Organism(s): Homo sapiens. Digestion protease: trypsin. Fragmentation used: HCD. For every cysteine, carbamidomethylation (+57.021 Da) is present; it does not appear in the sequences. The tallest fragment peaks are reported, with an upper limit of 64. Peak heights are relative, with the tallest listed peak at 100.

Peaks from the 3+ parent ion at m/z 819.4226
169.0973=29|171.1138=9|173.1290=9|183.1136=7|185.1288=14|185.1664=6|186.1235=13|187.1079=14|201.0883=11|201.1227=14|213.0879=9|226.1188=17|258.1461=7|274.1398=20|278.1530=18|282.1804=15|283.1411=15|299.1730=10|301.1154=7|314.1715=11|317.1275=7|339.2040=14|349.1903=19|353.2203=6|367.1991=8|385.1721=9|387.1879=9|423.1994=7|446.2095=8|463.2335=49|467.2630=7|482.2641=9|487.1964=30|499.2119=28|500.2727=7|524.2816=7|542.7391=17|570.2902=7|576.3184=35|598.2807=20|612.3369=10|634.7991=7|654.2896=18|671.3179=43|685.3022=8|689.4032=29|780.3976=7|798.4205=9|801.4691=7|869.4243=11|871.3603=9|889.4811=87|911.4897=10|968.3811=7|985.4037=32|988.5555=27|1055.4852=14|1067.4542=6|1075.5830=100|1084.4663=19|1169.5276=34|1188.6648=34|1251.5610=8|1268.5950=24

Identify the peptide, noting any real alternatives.
LAPANGM(+15.99)PTGENVISVAELINAMK
Match probability: 99%

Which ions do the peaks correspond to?
169.0973	int(AP)
171.1138	int(VA)
173.1290	int(IS-CO)
183.1136	int(IS-H2O)
185.1288	b2+
187.1079	int(SV)
201.0883	int(AE)
201.1227	int(IS)
258.1461	int(SVA)
278.1530	y2+
282.1804	b3+
283.1411	int(PAN)
299.1730	int(INA)
301.1154	int(GEN)
314.1715	int(AEL)
317.1275	int(NAM)
349.1903	y3+
353.2203	b4+
385.1721	int(PTGE)
387.1879	int(SVAE)
446.2095	y4-NH3+
463.2335	y4+
467.2630	b5+
487.1964	int(PANGM(+15.99))
499.2119	int(PTGEN)
524.2816	b6+
576.3184	y5+
598.2807	int(PTGENV)
654.2896	b7-NH3+
671.3179	b7+
689.4032	y6+
869.4243	b9+
889.4811	y8+
988.5555	y9+
1055.4852	b11+
1075.5830	y10+
1169.5276	b12+
1188.6648	y11+
1251.5610	b13-NH3+
1268.5950	b13+

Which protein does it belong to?
Mitochondrial proton/calcium exchanger protein (LETM1, O95202), residues 635 to 658.